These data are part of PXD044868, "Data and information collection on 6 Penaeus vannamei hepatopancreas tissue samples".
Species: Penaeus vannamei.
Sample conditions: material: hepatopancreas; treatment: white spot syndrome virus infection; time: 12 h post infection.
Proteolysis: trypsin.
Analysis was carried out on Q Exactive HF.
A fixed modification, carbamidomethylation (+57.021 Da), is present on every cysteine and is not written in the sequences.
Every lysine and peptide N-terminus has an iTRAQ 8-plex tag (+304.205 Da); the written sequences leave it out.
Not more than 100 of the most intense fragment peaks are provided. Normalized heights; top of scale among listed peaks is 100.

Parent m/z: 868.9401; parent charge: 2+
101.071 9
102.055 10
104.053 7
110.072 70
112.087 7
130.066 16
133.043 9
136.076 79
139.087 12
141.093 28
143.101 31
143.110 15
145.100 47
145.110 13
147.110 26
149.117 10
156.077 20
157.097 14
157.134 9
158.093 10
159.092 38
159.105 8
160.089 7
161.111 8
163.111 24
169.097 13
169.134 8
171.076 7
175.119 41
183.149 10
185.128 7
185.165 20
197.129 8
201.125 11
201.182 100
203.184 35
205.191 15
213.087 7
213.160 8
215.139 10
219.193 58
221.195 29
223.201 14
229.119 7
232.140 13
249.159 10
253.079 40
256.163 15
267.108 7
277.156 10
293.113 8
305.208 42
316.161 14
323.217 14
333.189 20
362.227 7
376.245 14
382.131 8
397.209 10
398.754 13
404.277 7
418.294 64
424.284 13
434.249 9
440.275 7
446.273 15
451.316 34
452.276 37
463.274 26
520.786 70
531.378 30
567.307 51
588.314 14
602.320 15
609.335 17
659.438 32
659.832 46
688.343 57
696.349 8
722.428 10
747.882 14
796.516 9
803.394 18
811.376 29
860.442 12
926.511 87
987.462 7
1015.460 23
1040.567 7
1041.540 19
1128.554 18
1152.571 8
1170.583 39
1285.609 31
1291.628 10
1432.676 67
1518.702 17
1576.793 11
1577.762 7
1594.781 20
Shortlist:
  FDEDGFLYITGR: 99%
Formula: C73[13C]7H117N18[15N]O24
Monoisotopic mass: 1735.8724 Da
Cleavages seen: 10 of 11
Protein's organism: Penaeus vannamei
Measured neutral mass: 1735.866 Da
Order taken from the database: G5-F6
Assigned peaks:
mz,ion
175.119,y1
232.140,y2
333.189,y3
446.273,y4
609.335,y5
722.428,y6
926.511,y8
1041.540,y9
1170.583,y10
1285.609,y11
452.276,b1
567.307,b2
696.349,b3
811.376,b4
1015.460,b6
1128.554,b7
1291.628,b8
158.093,y1-NH3
316.161,y3-NH3
1152.571,y10-H2O
424.284,a1
860.442,parent-NH3++
102.055,imm E
112.087,imm R-NH3
136.076,imm Y